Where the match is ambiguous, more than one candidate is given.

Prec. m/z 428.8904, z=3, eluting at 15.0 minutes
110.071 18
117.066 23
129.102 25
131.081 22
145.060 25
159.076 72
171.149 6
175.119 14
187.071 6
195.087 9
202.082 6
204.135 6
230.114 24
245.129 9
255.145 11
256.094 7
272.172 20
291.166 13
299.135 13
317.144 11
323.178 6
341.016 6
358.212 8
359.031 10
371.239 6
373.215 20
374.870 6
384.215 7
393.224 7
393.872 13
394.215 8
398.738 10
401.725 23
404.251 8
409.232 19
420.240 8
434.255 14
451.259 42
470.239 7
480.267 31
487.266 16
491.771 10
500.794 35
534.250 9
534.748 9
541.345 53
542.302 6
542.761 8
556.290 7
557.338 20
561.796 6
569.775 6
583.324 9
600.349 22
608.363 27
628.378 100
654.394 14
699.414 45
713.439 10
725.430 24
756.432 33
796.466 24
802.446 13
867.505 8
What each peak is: 204.135: y2 +GK | 291.166: y3 +S | 404.251: y4 +L | 654.394: y6 +LH | 725.430: y7 +A | 796.466: y8 +A | 398.738: y8²⁺ | 867.505: y9 +A | 434.255: y9²⁺ | 491.771: y10²⁺ +D | 145.060: b2 +SG | 202.082: b3 +G | 569.775: b13²⁺ | 129.102: y1-H2O | 561.796: y12-H2O²⁺ | 117.066: a2 | 110.071: immonium H
Proposed peptide: SGGTDAAALHLSGK
Assignment confidence: very high
Modified residues: none
Formula: C53H89N17O20
Calculated monoisotopic mass: 1283.6470 Da
Explained intensity: 22%
Organism: Akkermansia muciniphila
Observed mass: 1283.649 Da
Order not fixed by the main ion series: S1-G2, L9-H10
Another precursor seems to contribute: TGASLGVPR [z=2] - 159.076: b2 | 175.119: y1 | 230.114: b3 | 272.172: y2 | 317.144: b4 | 371.239: y3 | 541.345: y5 | 628.378: y6 | 699.414: y7 | 756.432: y8

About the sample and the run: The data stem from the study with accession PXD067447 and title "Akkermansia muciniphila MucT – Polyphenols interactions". Source species: Akkermansia muciniphila ATCC BAA-835. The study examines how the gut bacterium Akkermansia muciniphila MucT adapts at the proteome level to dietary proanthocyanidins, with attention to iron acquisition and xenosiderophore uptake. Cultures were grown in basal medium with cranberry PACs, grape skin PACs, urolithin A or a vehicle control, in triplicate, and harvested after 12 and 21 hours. Experimental condition: strain: MucT (ATCC BAA-835); material: cells; medium: basal medium; treatment: vehicle control; time: 21 h. The proteins had been digested by trypsin. Mass spectrometer: Orbitrap Exploris 480. Fragmentation method: HCD.